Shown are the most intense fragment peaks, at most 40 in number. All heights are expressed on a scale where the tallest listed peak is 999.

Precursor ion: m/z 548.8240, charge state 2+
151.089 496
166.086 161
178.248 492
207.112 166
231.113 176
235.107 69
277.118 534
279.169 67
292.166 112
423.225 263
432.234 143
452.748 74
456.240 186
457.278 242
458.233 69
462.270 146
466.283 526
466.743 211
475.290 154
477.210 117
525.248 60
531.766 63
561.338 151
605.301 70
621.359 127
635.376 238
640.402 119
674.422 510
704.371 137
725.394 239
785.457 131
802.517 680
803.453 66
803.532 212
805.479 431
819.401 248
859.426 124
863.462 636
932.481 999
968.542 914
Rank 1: KYGIVLKEF [99%]
Molecular formula: C54H85N11O13
Precursor mass error: +0.6 ppm
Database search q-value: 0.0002
Protein match: General transcription factor IIF subunit 1 (GTF2F1, P35269)
Position in protein: 83-91
Precursor neutral mass: 1095.633 Da
Peak identities: 166.086 is y1 | 277.118 is y2-H2O | 292.166 is b2 | 423.225 is y3 | 457.278 is b8-H2O++ | 462.270 is b4 | 466.283 is b8++ | 561.338 is b5 | 635.376 is y5 | 674.422 is b6 | 802.517 is b7 | 805.479 is y7 | 968.542 is y8

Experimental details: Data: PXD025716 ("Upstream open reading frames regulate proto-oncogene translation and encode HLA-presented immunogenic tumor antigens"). Species: Homo sapiens. Note that the peptides were measured with no protease digestion. Spectra were acquired by CID fragmentation.